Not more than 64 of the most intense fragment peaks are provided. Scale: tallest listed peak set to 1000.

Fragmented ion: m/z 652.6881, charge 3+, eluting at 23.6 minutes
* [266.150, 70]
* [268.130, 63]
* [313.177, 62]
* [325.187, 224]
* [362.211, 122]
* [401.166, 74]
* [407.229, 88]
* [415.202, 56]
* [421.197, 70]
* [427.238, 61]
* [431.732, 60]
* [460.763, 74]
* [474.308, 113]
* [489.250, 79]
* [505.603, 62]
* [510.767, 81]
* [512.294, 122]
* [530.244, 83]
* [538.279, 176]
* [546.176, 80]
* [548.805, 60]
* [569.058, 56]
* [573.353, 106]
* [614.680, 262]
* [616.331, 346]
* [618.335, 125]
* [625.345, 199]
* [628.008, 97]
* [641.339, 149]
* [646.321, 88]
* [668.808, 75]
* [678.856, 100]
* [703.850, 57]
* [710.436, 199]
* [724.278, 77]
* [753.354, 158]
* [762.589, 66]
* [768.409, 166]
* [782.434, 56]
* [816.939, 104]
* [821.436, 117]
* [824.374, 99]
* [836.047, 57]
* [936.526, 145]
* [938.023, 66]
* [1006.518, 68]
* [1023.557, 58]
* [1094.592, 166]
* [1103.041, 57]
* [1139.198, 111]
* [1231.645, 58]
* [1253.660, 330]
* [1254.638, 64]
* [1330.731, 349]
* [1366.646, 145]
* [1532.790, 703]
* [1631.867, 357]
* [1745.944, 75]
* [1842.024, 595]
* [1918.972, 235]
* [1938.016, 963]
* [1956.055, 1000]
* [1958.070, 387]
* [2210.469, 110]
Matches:
1. NPLVW(ox)VHASPEHVVVTR, very likely, 90%
Calculated monoisotopic mass: 1955.0377 Da
Precursor error: +2.4 ppm
Matched intensity: 46%
Bonds covered: 10 of 16
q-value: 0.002
Source protein: Inter-alpha-trypsin inhibitor heavy chain H4 (ITIH4, Q14624)
Protein positions: 789-805
Observed mass: 1955.042 Da
Peak identities: 325.187 b3 | 407.229 b4-NH3 | 431.732 b7²⁺ | 474.308 y4 | 510.767 b9²⁺ | 538.279 internal VW(ox)VH | 616.331 y11²⁺ | 710.436 y6 | 936.526 y8 | 1006.518 y9-NH3 | 1023.557 y9 | 1094.592 y10 | 1231.645 y11 | 1330.731 y12 | 1366.646 b12-NH3 | 1532.790 y13 | 1631.867 y14 | 1842.024 y16 | 1956.055 precursor

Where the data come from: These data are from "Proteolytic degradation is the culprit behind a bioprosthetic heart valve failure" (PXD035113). The sample under study is from Homo sapiens. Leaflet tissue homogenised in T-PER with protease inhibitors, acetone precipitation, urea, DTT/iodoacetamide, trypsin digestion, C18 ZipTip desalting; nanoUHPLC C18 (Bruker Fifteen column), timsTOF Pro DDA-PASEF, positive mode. Protease: trypsin.